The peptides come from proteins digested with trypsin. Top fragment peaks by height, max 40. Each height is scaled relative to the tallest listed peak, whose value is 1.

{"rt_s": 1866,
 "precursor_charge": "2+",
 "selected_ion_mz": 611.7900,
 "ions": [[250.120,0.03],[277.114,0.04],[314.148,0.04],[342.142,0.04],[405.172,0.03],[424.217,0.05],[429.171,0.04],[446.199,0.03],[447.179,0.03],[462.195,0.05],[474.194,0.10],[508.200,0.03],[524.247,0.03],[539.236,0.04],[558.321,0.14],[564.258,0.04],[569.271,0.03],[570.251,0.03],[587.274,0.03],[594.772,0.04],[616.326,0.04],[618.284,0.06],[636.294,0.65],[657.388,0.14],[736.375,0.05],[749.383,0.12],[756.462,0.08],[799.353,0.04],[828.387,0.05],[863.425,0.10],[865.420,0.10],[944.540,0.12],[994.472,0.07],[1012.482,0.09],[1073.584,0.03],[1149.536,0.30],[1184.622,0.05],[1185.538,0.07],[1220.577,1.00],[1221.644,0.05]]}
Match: DLMNIPDNYK, near certain, 99%
Elemental formula: C53H83N13O18S
Calculated mass: 1221.5700 Da
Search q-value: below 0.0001
Precursor neutral mass: 1221.565 Da
Annotation: 342.142: b3-18, 424.217: y3, 474.194: b4, 539.236: y4, 569.271: b5-18, 570.251: b5-17, 587.274: b5, 618.284: y5-18, 636.294: y5, 749.383: y6, 799.353: b7, 863.425: y7, 994.472: y8